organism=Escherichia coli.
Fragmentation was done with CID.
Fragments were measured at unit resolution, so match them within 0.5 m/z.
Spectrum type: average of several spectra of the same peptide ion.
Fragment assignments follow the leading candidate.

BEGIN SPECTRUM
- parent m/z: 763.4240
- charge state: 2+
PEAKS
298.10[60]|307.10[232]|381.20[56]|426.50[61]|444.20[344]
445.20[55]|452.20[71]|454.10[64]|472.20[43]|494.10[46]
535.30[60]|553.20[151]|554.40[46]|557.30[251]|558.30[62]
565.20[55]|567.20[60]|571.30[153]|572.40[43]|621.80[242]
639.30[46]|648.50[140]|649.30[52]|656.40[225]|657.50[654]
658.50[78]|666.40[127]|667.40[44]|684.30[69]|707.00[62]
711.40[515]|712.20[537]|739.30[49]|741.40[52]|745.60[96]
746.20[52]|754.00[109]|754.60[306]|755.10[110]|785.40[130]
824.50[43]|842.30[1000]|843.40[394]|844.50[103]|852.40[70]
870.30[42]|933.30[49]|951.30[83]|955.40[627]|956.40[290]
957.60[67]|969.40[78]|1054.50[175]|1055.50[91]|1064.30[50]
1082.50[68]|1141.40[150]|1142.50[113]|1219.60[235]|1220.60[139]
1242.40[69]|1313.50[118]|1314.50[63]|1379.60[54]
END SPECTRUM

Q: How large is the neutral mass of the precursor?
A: In daltons, 1524.833, from (m/z − 1.00728) × 2.

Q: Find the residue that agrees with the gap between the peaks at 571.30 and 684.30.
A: They sit 113.00 apart, and that matches leucine or isoleucine (L/I) (residue mass 113.08).

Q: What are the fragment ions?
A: y2 +C[Carbamidomethyl]K 307.10; y3 +H 444.20; y4 +L 557.30; y5 +V 656.40; y6 +E 785.40; y7 +G 842.30; y8 +L 955.40; y9 +V 1054.50; y10 +S 1141.40; y11++ +T 621.80; y12 +A 1313.50; y12++ 657.50; y13++ +V 707.00; b5 472.20; b6 +V 571.30; b7 +L 684.30; b8 +G 741.40; b9 +E 870.30; b10 +V 969.40; b11 +L 1082.50; b12 +H 1219.60; b13 +C[Carbamidomethyl] 1379.60; y5-NH3 639.30; y7-H2O 824.50; y12-H2O++ 648.50; b5-H2O 454.10; b6-H2O 553.20; b7-H2O 666.40; b9-H2O 852.40; b10-H2O 951.30; parent-H2O++ 754.60; y3 13C 445.20; y4 13C 558.30; b6 13C 572.40; b7-H2O 13C 667.40; y7 13C 843.40; y8 13C 956.40; y9 13C 1055.50; y10 13C 1142.50; b12 13C 1220.60; y12 13C 1314.50

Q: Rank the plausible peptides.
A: IVATSVLGEVLHC[Carbamidomethyl]K
Certainty: firm

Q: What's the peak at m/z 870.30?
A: m/z 870.30 is b9: the first 9 residues (IVATSVLGE), charge 1+.

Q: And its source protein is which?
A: HTH-type transcriptional regulator MalT (malT, P06993), residues 488 to 501.